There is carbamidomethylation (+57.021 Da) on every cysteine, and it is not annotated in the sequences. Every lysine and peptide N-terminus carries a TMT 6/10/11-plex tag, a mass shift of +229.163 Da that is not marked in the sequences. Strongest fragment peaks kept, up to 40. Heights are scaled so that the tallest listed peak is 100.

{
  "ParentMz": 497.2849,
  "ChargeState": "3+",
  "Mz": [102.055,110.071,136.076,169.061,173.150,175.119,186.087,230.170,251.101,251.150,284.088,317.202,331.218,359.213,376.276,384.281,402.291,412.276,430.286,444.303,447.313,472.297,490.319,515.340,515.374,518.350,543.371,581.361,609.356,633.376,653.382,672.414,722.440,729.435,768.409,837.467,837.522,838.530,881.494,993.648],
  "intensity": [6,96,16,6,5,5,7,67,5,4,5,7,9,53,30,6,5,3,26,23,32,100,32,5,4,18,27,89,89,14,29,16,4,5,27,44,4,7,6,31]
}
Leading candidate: ELHLDYNK (confidence 0.99)
Modifications: only the fixed ones | Formula: C62[13C]8H110N14[15N]2O19 | Calculated mass: 1488.8342 Da | Mass error: -0.9 ppm | Explained intensity: 75% | Cleavages seen: 7 of 7 | Source protein: Asporin (ASPN, Q9BXN1) | Position in protein: 245-252 | Organism: Homo sapiens | Specificity: one end was not made by the enzyme
Identified fragments: [(102.055, "immonium E"), (110.071, "immonium H"), (136.076, "immonium Y"), (230.170, "intact tag"), (251.150, "internal-LH"), (331.218, "a1"), (359.213, "b1"), (376.276, "y1"), (444.303, "a2"), (472.297, "b2"), (490.319, "y2"), (581.361, "a3"), (609.356, "b3"), (653.382, "y3"), (722.440, "b4"), (768.409, "y4"), (837.467, "b5"), (881.494, "y5")]

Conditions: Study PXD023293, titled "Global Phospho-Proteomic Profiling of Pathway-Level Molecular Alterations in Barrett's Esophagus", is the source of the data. Organism(s): Homo sapiens. Sample conditions: material: esophageal biopsy; multiplexed: Barrett's esophagus, paired adjacent normal and non-Barrett's control biopsies. The digesting enzyme was trypsin. The mass spectrometer was Q Exactive HF-X. These are deconvoluted peaks, so an ion of higher charge, the precursor included, can appear at its 1+ m/z.